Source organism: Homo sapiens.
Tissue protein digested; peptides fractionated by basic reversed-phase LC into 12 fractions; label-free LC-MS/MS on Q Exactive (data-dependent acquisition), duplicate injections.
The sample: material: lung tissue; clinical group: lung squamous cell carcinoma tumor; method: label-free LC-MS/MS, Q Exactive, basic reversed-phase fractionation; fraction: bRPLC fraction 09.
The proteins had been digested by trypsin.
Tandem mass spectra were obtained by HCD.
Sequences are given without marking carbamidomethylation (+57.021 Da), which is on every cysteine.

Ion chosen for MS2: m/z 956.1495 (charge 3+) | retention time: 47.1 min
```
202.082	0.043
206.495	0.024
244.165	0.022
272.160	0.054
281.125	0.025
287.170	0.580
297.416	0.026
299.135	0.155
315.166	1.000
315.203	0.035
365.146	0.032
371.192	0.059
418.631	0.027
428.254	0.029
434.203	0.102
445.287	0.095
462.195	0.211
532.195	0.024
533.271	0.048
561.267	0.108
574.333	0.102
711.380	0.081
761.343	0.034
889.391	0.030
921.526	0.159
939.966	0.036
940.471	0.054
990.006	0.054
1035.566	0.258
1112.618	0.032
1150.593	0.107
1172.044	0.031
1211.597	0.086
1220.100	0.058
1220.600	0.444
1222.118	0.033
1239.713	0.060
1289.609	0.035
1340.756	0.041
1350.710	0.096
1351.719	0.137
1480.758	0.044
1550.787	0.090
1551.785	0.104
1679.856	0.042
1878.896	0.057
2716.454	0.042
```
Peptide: [Carbamyl]-TGLIPSNYVAEQAESIDNPLHEAAKR
Conf.: 0.90
Calculated mass: 2865.4257 Da; Error: +0.3 ppm; Share of listed intensity explained: 69%; Organism: Homo sapiens; Neutral mass: 2865.427 Da
Fragment assignments: 315.166 [b3], 287.170 [a3], 1035.566 [y9], 462.195 [int(PSNY)], 921.526 [y8], 299.135 [int(PSN)], 1351.719 [y12 isotope], 561.267 [int(PSNYV)], 1150.593 [y10], 1551.785 [y14 isotope], 574.333 [y5], 1350.710 [y12], 445.287 [y4], 1550.787 [y14], 1220.100 [y22 2+], 940.471 [y17 2+ isotope], 202.082 [b2], 939.966 [y17 2+], 365.146 [int(SNY)], 428.254 [b4], 281.125 [int(PSN-H2O)]